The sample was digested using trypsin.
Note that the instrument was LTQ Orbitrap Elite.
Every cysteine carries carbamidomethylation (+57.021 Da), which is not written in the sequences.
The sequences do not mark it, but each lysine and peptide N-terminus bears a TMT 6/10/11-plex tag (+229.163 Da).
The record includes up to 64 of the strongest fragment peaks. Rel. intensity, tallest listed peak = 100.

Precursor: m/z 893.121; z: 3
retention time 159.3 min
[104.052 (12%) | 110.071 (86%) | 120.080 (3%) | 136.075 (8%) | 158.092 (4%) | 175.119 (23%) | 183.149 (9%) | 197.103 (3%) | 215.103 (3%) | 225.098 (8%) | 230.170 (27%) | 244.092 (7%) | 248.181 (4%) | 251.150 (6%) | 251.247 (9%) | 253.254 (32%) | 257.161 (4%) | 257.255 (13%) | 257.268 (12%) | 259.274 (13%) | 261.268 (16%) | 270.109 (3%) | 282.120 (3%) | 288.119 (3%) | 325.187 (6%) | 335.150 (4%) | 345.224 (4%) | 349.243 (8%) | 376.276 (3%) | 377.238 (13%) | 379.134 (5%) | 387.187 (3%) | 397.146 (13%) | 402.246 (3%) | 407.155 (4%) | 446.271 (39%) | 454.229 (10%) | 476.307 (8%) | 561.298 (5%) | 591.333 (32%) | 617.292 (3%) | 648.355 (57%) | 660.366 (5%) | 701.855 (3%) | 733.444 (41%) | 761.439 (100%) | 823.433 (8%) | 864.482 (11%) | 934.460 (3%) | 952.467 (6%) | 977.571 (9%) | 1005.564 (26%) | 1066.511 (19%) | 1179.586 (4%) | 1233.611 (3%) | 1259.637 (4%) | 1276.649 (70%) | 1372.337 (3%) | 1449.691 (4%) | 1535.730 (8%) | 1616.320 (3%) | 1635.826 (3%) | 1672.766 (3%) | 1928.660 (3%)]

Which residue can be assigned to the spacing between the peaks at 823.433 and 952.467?
The residue matching the gap of 129.034 is glutamate (E), residue mass 129.043.

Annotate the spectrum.
104.052 -> immonium M, 110.071 -> immonium H, 120.080 -> immonium F, 136.075 -> immonium Y, 158.092 -> y1-NH3, 175.119 -> y1, 197.103 -> internal HS-CO, 215.103 -> internal VD, 225.098 -> internal HS, 230.170 -> intact tag, 244.092 -> internal NE, 251.150 -> internal IH, 257.161 -> y2-NH3, 270.109 -> internal GDP, 282.120 -> internal HSG, 288.119 -> internal DTA, 325.187 -> internal PIN, 345.224 -> y3, 349.243 -> a1, 377.238 -> b1, 387.187 -> internal VDTA, 397.146 -> internal HSGD, 407.155 -> internal NEY, 446.271 -> y4, 454.229 -> internal PINE, 476.307 -> b2, 561.298 -> y5, 591.333 -> b3, 617.292 -> internal PINEY, 648.355 -> b4, 660.366 -> y6, 733.444 -> a5, 761.439 -> b5, 823.433 -> y7, 934.460 -> y8-H2O, 952.467 -> y8, 977.571 -> a7, 1005.564 -> b7, 1066.511 -> y9, 1276.649 -> y11, 1535.730 -> y14

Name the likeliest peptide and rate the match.
1. FVDGLMIHSGDPINEYVDTAVR | 0.99

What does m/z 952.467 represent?
mz=952.467; ion=y8; description=the last 8 residues (EYVDTAVR), charge 1+

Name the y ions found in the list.
y1, y3, y4, y5, y6, y7, y8, y9, y11 and y14.